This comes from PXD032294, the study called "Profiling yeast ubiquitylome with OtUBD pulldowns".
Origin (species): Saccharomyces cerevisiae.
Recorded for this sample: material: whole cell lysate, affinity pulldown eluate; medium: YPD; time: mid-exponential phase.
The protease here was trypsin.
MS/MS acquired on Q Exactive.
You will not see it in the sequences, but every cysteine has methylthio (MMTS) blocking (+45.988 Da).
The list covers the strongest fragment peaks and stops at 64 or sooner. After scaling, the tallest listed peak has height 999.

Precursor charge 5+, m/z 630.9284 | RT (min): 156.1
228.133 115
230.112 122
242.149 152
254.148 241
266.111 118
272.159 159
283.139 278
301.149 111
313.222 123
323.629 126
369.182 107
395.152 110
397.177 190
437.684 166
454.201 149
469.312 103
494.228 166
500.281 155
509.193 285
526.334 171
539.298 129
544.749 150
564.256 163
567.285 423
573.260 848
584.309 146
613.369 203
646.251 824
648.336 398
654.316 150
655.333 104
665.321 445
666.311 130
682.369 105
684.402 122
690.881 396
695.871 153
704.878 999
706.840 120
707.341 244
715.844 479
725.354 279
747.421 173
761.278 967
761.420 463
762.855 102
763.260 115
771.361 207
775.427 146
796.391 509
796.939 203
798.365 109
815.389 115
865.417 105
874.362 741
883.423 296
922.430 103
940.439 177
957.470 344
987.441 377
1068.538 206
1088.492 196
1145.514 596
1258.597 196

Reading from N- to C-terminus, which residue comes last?
Arginine (R)

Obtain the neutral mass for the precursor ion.
The value is 3149.606 Da, the product of (m/z − 1.00728) and 5.

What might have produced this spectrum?
STAHGISAASGKVGAIIAQTALGTLIDHNCAR
Certainty: 99%

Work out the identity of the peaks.
228.133 → internal VGA
230.112 → internal QT
242.149 → internal GAI
254.148 → internal ISA-H2O
272.159 → internal ISA
283.139 → internal AQT-H2O
301.149 → internal AQT
323.629 → y5²⁺
395.152 → y3
397.177 → b4
437.684 → y7²⁺
454.201 → b5
494.228 → y8²⁺
509.193 → y4
544.749 → y9²⁺
564.256 → y10-H2O²⁺
567.285 → b6
573.260 → y10²⁺
584.309 → b13²⁺
646.251 → y5
648.336 → b15²⁺
654.316 → b7
665.321 → y12²⁺
695.871 → b16-H2O²⁺
704.878 → b16²⁺
706.840 → y13-H2O²⁺
707.341 → b8-H2O
715.844 → y13²⁺
725.354 → b8
761.278 → y6
761.420 → b17²⁺
771.361 → y14-NH3²⁺
796.391 → b9
796.939 → b18²⁺
815.389 → y15²⁺
865.417 → b10-H2O
874.362 → y7
883.423 → b10
922.430 → b11-H2O
940.439 → b11
987.441 → y8
1068.538 → b12
1088.492 → y9
1145.514 → y10
1258.597 → y11

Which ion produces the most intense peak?
What appears at m/z 704.878 is b16²⁺, namely the first 16 residues (STAHGISAASGKVGAI), charge 2+.

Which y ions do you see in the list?
y3, y4, y5, y6, y7, y8, y9, y10, y11, y12, y13 and y15.

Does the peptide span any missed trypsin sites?
missed=1; after K12.